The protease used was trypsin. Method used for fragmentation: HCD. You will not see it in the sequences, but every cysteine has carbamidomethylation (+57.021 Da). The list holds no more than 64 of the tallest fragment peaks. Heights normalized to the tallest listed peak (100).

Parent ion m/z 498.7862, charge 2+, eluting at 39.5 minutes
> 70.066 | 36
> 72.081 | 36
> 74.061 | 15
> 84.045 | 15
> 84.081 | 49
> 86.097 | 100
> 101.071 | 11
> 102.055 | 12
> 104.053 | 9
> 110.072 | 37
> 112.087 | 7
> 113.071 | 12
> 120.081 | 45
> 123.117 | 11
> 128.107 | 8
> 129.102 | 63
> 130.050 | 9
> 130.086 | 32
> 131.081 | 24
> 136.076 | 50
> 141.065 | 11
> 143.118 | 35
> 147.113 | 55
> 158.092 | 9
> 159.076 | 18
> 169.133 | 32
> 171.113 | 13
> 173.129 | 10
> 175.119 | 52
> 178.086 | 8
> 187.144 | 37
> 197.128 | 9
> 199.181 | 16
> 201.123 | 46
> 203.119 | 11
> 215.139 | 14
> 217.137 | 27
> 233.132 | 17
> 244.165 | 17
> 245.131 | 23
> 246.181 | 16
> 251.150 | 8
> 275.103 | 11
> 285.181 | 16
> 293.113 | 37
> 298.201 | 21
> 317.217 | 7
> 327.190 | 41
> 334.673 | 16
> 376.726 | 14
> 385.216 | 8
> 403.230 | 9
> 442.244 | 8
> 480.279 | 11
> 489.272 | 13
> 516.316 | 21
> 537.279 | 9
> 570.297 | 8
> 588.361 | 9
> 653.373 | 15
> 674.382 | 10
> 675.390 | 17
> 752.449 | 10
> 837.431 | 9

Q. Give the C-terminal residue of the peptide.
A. The residue is arginine (R).

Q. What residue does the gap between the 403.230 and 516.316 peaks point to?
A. The spacing of 113.086 matches leucine or isoleucine (L/I), whose residue mass is 113.084.

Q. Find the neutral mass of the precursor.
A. 995.558 Da, calculated as (m/z − 1.00728) × 2.

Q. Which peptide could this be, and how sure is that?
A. LMVHLVER
Est. probability: 99%

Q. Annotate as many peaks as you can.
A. imm. V at 72.081; imm. E-18 at 84.045; imm. L/I at 86.097; imm. E at 102.055; imm. M at 104.053; imm. H at 110.072; imm. R-17 at 112.087; y1-17 at 158.092; y1 at 175.119; a2 at 217.137; b2 at 245.131; y5^2 at 327.190; y6^2 at 376.726; y3-18 at 385.216; y3 at 403.230; y7^2 at 442.244; y4 at 516.316; y5 at 653.373; y6 at 752.449

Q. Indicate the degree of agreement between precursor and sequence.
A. The calculated m/z comes out at 498.7866, for an error of -0.8 ppm.

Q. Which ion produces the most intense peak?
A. m/z 86.097 is imm. L/I: the immonium ion of leucine or isoleucine.

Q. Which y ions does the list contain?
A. y1, y3, y4, y5, y6 and y7.